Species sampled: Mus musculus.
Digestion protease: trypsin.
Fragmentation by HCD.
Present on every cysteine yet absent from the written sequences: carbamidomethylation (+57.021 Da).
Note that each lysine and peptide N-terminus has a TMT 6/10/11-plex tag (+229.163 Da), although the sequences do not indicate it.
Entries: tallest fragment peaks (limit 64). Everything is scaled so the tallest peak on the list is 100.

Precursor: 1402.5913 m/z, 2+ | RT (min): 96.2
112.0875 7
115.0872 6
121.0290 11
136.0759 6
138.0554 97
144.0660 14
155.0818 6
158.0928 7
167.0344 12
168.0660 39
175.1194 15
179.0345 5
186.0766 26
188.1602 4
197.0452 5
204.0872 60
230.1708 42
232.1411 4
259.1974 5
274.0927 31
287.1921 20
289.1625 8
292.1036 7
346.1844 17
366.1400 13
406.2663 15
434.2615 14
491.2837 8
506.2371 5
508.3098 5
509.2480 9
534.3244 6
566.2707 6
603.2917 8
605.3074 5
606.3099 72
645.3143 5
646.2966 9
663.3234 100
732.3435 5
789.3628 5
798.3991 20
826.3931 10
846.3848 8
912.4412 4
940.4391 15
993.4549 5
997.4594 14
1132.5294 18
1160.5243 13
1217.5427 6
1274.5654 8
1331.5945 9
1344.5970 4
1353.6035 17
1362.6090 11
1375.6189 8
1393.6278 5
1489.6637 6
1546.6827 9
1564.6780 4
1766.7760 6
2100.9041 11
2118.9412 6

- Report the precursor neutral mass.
  Multiplying (m/z − 1.00728) by 2 gives a neutral mass of 2803.168 Da.

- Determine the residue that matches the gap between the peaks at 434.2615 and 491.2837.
  With a residue mass of 57.0215, glycine (G) matches the gap of 57.0222.

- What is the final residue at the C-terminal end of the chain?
  Arginine, R.

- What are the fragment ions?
  - immonium R-NH3, 112.0875
- immonium Y, 136.0759
- internal GP, 155.0818
- y1-NH3, 158.0928
- y1, 175.1194
- whole tag, 230.1708
- y2, 232.1411
- a1, 259.1974
- b1, 287.1921
- y3, 289.1625
- y4, 346.1844
- a2, 406.2663
- b2, 434.2615
- b3, 491.2837
- y5, 509.2480
- y6, 566.2707
- b4, 606.3099
- y7-NH3, 646.2966
- y8-H3PO4, 732.3435
- y9-H3PO4, 789.3628
- a6, 798.3991
- b6, 826.3931
- y10-H3PO4, 846.3848
- a7, 912.4412
- b7, 940.4391
- y11-H3PO4, 993.4549
- b8, 997.4594
- a9, 1132.5294
- b9, 1160.5243
- b10, 1217.5427
- b11, 1274.5654
- b12, 1331.5945
- precursor-H3PO4^2, 1353.6035
- y16-H3PO4, 1375.6189
- y18-H3PO4, 1489.6637
- y19-H3PO4, 1546.6827
- y21-H3PO4, 1766.7760
- y24-H3PO4, 2100.9041

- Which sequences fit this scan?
  1) GFGDGYNGYGGGPGGGNFGGS(ph)PGYGGGR, probability 99%

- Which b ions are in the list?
  b1, b2, b3, b4, b6, b7, b8, b9, b10, b11 and b12.